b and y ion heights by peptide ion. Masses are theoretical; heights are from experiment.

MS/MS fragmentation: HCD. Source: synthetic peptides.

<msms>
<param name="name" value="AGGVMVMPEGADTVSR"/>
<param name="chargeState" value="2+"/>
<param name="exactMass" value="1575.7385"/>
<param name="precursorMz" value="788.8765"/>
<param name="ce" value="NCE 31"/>
<mass_to_charge>129.0659 175.1190 186.0873 262.1510 285.1557 361.2194 416.1962 462.2671 466.2276 515.2646 531.7479 577.2940 646.3051 648.3311 705.3526 743.3578 834.3952 872.4005 929.4219 931.4479 1062.4884 1161.5569 1292.5973 1402.6342</mass_to_charge>
<intensity>30 350 85 50 313 15 287 138 105 233 57 63 48 13 179 6 36 7 7 999 502 205 168 9</intensity>
<label>"b2" "y1" "b3" "y2" "b4" "y3" "b5" "y4" "y9++" "b6" "y10++" "y5" "b7" "y6" "y7" "b8" "y8" "b9" "b10" "y9" "y10" "y11" "y12" "b15"</label>
</msms>

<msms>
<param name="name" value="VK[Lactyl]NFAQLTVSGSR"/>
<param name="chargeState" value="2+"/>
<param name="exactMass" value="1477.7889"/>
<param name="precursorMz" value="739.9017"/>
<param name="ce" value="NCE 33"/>
<mass_to_charge>175.1190 300.1918 319.1725 406.2045 414.2347 505.2729 561.3031 606.3206 609.3299 719.4046 847.4632 918.5003 1065.5687 1179.6117 1217.6525 1379.7278</mass_to_charge>
<intensity>80 590 56 205 229 117 59 219 33 274 357 573 385 999 246 30</intensity>
<label>"y1" "b2" "y3" "y4" "b3" "y5" "b4" "y6" "b11++" "y7" "y8" "y9" "y10" "y11" "b11" "y12"</label>
</msms>

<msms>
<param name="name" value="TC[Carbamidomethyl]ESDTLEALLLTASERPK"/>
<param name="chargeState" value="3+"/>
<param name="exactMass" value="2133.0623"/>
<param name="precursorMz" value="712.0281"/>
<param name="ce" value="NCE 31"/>
<mass_to_charge>147.1128 244.1656 262.0856 391.1282 400.2667 507.8008 529.3093 616.3413 664.3826 687.3784 771.4485 788.4261 807.3189 828.9620 901.5101 936.3615 994.4857 1007.3986 1014.5942 1017.0146 1120.4827 1127.6783 1198.7155 1233.5668 1327.7579</mass_to_charge>
<intensity>67 144 547 74 59 142 50 277 130 242 101 999 16 26 850 96 31 201 401 44 60 64 191 25 172</intensity>
<label>"y1" "y2" "b2" "b3" "y3" "y9++" "y4" "y5" "y12++" "y6" "y14++" "y7" "b7" "y15++" "y8" "b8" "b18++" "b9" "y9" "y18++" "b10" "y10" "y11" "b11" "y12"</label>
</msms>

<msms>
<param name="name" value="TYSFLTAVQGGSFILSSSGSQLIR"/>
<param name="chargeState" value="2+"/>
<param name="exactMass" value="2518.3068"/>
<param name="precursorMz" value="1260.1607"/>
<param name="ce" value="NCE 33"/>
<mass_to_charge>175.1190 265.1183 934.4952 1047.5793 1160.6633 1451.7853 1508.8068 1636.8654 1735.9337 1806.9708</mass_to_charge>
<intensity>282 233 378 486 196 276 999 617 332 200</intensity>
<label>"y1" "b2" "y9" "y10" "y11" "y14" "y15" "y16" "y17" "y18"</label>
</msms>

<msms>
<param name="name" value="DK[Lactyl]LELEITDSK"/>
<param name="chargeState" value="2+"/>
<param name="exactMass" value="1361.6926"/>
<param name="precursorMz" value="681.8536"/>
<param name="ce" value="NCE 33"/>
<mass_to_charge>147.1128 234.1448 316.1503 349.1718 429.2344 450.2195 558.2770 563.3035 692.3461 800.4036 805.4302 934.4728 1047.5569</mass_to_charge>
<intensity>235 342 999 139 267 377 85 237 215 43 391 509 663</intensity>
<label>"y1" "y2" "b2" "y3" "b3" "y4" "b4" "y5" "y6" "b6" "y7" "y8" "y9"</label>
</msms>

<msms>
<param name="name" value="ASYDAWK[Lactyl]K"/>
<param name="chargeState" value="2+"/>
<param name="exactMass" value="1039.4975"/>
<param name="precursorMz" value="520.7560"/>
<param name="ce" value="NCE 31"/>
<mass_to_charge>147.1128 159.0764 347.2289 437.1667 441.7214 533.3082 604.3453 719.3723 882.4356 969.4677</mass_to_charge>
<intensity>616 679 670 93 95 491 579 999 406 210</intensity>
<label>"y1" "b2" "y2" "b4" "y6++" "y3" "y4" "y5" "y6" "y7"</label>
</msms>

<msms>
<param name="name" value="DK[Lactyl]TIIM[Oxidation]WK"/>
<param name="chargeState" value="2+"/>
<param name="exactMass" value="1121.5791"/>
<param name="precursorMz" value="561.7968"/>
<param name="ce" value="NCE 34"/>
<mass_to_charge>147.1128 316.1503 333.1921 417.1980 480.2275 593.3116 706.3956 807.4433</mass_to_charge>
<intensity>441 672 650 420 679 571 405 999</intensity>
<label>"y1" "b2" "y2" "b3" "y3" "y4" "y5" "y6"</label>
</msms>